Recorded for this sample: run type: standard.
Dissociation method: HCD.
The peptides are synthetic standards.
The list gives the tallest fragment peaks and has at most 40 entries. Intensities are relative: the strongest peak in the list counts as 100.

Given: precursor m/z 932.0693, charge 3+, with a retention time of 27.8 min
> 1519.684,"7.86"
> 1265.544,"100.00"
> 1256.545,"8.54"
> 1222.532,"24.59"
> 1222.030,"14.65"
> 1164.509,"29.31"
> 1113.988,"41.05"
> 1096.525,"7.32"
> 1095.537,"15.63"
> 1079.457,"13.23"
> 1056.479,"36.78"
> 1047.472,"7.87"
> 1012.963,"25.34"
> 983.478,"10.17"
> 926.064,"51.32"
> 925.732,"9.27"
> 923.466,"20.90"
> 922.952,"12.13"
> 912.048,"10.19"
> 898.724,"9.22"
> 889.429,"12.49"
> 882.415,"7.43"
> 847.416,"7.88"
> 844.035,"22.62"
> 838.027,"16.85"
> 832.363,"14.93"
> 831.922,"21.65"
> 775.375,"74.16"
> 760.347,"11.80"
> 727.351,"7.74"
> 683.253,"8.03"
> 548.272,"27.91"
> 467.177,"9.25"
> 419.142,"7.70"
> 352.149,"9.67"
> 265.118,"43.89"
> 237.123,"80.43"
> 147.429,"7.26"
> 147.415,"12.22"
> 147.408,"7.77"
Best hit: TYSDTDSC(+57.02)SDIPLEDPDRPVHC(+57.02)SK (prob. 0.90)
Modified residues: carbamidomethylation on C8 and carbamidomethylation on C22
Monoisotopic mass: 2793.1858 Da
Mass error: +0.1 ppm
Backbone bonds with an ion: 11 of 23
Neutral mass: 2793.186 Da
Order taken from the database: T1-Y2, C8-S9, P12-D15, P16-R18, P19-K24
Fragment matches:
> 1519.684,"7.86" = ?
> 1265.544,"100.00" = y_22++
> 1256.545,"8.54" = y_22-H2O++
> 1222.532,"24.59" = y_21++ 13C
> 1222.030,"14.65" = y_21++
> 1164.509,"29.31" = y_20++
> 1113.988,"41.05" = y_19++
> 1096.525,"7.32" = ?
> 1095.537,"15.63" = y_9
> 1079.457,"13.23" = ?
> 1056.479,"36.78" = y_18++
> 1047.472,"7.87" = y_18-H2O++
> 1012.963,"25.34" = y_17++
> 983.478,"10.17" = ?
> 926.064,"51.32" = precursor-H2O+++
> 925.732,"9.27" = ?
> 923.466,"20.90" = ?
> 922.952,"12.13" = ?
> 912.048,"10.19" = ?
> 898.724,"9.22" = ?
> 889.429,"12.49" = y_15++
> 882.415,"7.43" = ?
> 847.416,"7.88" = ?
> 844.035,"22.62" = y_22+++
> 838.027,"16.85" = ?
> 832.363,"14.93" = ?
> 831.922,"21.65" = y_14++
> 775.375,"74.16" = y_13++
> 760.347,"11.80" = ?
> 727.351,"7.74" = y_6
> 683.253,"8.03" = b_6
> 548.272,"27.91" = y_9++
> 467.177,"9.25" = b_4
> 419.142,"7.70" = internal SDTD
> 352.149,"9.67" = b_3
> 265.118,"43.89" = b_2
> 237.123,"80.43" = a_2
> 147.429,"7.26" = ?
> 147.415,"12.22" = ?
> 147.408,"7.77" = ?